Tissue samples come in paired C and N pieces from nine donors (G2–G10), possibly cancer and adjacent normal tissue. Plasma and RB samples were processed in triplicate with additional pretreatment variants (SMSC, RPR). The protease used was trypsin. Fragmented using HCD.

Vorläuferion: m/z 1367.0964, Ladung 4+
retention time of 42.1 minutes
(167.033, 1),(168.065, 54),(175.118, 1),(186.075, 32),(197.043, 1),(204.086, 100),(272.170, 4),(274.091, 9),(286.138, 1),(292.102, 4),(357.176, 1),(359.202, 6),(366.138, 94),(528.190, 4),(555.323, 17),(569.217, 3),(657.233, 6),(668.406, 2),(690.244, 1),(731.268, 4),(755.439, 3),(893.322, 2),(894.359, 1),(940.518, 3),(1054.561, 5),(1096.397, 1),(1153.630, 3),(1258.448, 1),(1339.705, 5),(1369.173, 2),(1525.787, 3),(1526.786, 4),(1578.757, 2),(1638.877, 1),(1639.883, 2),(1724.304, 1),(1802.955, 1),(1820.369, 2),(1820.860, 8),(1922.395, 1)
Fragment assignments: none made
Hits: unidentified